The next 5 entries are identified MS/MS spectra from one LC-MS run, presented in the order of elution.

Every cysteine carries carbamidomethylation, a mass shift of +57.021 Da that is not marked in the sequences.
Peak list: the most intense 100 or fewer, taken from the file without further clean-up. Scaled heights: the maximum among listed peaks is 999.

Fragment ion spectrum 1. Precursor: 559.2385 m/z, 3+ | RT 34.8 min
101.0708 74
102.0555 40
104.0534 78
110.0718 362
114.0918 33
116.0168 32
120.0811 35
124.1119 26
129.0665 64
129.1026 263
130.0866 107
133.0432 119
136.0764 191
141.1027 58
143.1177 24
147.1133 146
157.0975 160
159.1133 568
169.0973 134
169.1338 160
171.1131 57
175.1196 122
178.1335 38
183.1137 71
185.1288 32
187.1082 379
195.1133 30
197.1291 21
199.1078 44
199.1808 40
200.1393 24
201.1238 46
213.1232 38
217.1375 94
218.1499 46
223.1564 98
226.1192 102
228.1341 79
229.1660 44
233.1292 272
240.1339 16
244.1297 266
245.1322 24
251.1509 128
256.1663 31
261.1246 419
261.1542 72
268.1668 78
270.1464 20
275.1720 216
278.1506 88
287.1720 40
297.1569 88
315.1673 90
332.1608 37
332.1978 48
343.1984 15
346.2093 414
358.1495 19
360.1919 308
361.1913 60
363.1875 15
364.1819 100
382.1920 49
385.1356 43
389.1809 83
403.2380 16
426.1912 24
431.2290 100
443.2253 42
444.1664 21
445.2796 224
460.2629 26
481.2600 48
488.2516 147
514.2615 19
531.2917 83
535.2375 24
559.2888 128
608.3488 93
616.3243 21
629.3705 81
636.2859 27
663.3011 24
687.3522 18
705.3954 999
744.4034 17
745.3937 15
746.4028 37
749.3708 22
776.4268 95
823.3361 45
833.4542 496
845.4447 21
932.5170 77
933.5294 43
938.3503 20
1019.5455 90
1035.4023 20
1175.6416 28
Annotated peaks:
175.1196	y1 +R
443.2253	y3 +HM
663.3011	y5 +GY
332.1608	y5++
823.3361	y6 +C
938.3503	y7 +D
1035.4023	y8 +P
251.1509	b2 +HL
382.1920	b3 +M
481.2600	b4 +V
426.1912	y3-NH3
364.1819	b3-H2O
223.1564	a2
104.0534	immonium M
110.0718	immonium H
133.0432	immonium C(cam)
136.0764	immonium Y
Sequences that fit:
* HLMVCPDCGYHMR [90%]
Monoisotopic mass: 1674.6887 Da
Mass error: +2.9 ppm
Matched intensity: 15%
Residues the ladder does not order: H1-L2, G9-Y10, H11-M12
Likely interfering peptide: VSVGAPYVAGAK (2+), giving y1 147.1133, b2 187.1082, y2 218.1499, y3 275.1720, b4 343.1984, y4 346.2093, y5 445.2796, y7 705.3954, y9 833.4542, y10 932.5170

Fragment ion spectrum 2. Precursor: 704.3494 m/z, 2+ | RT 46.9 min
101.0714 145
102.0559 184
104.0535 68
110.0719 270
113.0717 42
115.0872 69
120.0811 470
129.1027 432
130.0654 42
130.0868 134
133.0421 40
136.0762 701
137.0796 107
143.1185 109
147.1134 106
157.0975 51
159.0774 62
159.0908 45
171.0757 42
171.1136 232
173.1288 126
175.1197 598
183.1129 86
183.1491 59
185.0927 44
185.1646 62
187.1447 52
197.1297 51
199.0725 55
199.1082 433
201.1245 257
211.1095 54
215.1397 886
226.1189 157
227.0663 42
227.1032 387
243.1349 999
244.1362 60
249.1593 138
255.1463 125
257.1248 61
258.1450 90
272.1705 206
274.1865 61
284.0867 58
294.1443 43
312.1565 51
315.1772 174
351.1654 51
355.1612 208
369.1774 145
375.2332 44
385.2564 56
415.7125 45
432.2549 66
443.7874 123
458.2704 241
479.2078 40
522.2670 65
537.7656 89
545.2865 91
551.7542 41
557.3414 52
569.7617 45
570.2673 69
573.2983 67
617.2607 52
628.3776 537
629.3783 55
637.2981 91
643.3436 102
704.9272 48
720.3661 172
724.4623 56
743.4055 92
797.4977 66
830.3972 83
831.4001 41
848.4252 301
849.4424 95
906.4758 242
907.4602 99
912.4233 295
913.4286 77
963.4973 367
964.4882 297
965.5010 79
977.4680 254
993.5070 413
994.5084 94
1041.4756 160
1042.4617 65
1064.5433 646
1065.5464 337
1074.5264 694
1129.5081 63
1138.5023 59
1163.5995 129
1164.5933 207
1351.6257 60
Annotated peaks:
175.1197	y1 +R
274.1865	y2 +V
375.2332	y3 +T
522.2670	y4 +M[Oxidation]
637.2981	y5 +D
912.4233	y7 +QF
1041.4756	y8 +E
1138.5023	y9 +P
569.7617	y9++
171.1136	b2 +LG
458.2704	y4-CH4SO
573.2983	y5-CH4SO
720.3661	y6-CH4SO
848.4252	y7-CH4SO
977.4680	y8-CH4SO
1074.5264	y9-CH4SO
537.7656	y9-CH4SO++
143.1185	a2
101.0714	immonium Q
102.0559	immonium E
104.0535	immonium M
120.0811	immonium F
913.4286	y7 isotope
Sequences that fit:
* LGVPEQFDM[Oxidation]TVR [90%]
Monoisotopic mass: 1406.6864 Da
Mass error: -1.5 ppm
Matched intensity: 27%
Residues the ladder does not order: L1-G2, Q6-F7
Likely interfering peptide: IEVTGYDAATLPR (2+), giving b2 243.1349, y2 272.1705, y3 385.2564, y5 557.3414, y6 628.3776, y7 743.4055, y11 1163.5995

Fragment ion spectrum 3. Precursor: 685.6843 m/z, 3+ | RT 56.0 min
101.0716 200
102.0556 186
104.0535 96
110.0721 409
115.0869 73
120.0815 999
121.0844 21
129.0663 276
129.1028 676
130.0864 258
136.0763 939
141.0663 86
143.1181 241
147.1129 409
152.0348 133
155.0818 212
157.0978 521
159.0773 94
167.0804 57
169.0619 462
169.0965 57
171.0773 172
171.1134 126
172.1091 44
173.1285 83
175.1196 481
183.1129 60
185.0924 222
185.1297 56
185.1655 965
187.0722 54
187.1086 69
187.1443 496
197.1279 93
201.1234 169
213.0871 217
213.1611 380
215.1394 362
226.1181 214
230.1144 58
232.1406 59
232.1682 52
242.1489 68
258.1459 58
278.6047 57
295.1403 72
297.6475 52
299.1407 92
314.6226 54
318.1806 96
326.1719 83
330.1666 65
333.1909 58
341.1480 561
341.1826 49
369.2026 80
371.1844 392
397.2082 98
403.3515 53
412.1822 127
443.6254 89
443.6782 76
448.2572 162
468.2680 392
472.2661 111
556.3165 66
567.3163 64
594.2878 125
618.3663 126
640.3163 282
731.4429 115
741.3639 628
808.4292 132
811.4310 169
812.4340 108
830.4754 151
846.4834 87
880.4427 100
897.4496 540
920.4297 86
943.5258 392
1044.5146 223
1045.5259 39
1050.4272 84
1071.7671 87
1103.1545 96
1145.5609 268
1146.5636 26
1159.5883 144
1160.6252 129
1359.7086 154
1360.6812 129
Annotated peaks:
175.1196	y1 +R
232.1406	y2 +G
369.2026	y3 +H
468.2680	y4 +V
640.3163	y6 +GD
741.3639	y7 +T
371.1844	y7++
897.4496	y9 +GV
1044.5146	y10 +F
1145.5609	y11 +T
1359.7086	y13 +TL
880.4427	y9-NH3
169.0619	b2-NH3
226.1181	int(PGA)
258.1459	int(GVT)
341.1480	int(PGAD)
412.1822	int(PGADA)
101.0716	immonium Q
110.0721	immonium H
120.0815	immonium F
121.0844	immonium F isotope
1045.5259	y10 isotope
1146.5636	y11 isotope
Sequences that fit:
* GQPGADAVTLTFGVTGDVHGR [99%]
Monoisotopic mass: 2054.0181 Da
Mass error: +6.3 ppm
Matched intensity: 37%
Residues the ladder does not order: G1-V8, T9-L10, G13-V14, G16-D17

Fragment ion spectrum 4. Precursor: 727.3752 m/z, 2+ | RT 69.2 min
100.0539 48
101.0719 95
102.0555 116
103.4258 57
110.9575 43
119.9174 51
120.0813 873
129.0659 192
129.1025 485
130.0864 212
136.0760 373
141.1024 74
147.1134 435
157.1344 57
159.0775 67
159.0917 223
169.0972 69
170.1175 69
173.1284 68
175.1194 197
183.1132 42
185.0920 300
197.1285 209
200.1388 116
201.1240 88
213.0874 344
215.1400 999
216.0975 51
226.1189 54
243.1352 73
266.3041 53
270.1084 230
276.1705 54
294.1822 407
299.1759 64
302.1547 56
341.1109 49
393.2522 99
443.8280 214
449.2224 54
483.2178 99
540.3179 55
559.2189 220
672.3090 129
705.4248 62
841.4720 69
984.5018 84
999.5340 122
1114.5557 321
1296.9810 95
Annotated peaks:
147.1134	y1 +K
294.1822	y2 +F
393.2522	y3 +V
540.3179	y4 +F
841.4720	y7 +GMI
999.5340	y9 +GT
1114.5557	y10 +D
243.1352	b2 +EI
129.1025	y1-H2O
130.0864	y1-NH3
276.1705	y2-H2O
102.0555	a1
215.1400	a2
159.0775	int(GT)
185.0920	int(PD-CO)
213.0874	int(PD)
216.0975	int(GTG)
270.1084	int(PDG)
302.1547	int(GMI)
449.2224	int(GMIF)
559.2189	int(PDGTGM)
120.0813	immonium F
Sequences that fit:
* EIPDGTGMIFVFK [99%]
Monoisotopic mass: 1452.7323 Da
Mass error: +2.4 ppm
Matched intensity: 65%
Residues the ladder does not order: E1-I2, G5-T6, G7-I9

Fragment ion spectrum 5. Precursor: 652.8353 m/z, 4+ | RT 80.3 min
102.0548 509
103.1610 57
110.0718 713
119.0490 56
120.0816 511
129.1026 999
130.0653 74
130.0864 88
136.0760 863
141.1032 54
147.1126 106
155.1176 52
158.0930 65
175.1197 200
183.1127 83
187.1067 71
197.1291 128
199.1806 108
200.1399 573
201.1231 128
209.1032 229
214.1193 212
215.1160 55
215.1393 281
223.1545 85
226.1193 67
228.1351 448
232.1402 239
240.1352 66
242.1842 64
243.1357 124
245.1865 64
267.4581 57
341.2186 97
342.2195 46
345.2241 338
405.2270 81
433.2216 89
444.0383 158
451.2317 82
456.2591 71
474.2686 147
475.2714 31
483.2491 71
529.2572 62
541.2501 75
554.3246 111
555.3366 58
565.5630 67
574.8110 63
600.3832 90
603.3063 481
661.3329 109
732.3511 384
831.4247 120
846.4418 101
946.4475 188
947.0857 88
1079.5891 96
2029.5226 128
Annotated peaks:
175.1197	y1 +R
232.1402	y2 +G
345.2241	y3 +I
474.2686	y4 +E
603.3063	y5 +E
732.3511	y6 +E
831.4247	y7 +V
946.4475	y8 +D
243.1357	b2 +EL
451.2317	b4 +AH
226.1193	b4++
158.0930	y1-NH3
215.1160	y2-NH3
456.2591	y4-H2O
529.2572	y9-NH3++
433.2216	b4-H2O
661.3329	b6-H2O
102.0548	a1
215.1393	a2
209.1032	int(AH)
110.0718	immonium H
475.2714	y4 isotope
Sequences that fit:
* ELAHIDEENEKLIKDVEEEIGR [90%]
Monoisotopic mass: 2607.3028 Da
Mass error: +3.6 ppm
Matched intensity: 42%
Residues the ladder does not order: E1-L2, A3-H4, I5-K14

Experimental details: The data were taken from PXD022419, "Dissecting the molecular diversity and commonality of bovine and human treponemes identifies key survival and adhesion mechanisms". Experimental condition: material: cell pellet. The proteins underwent trypsin digestion. The instrument was Q Exactive.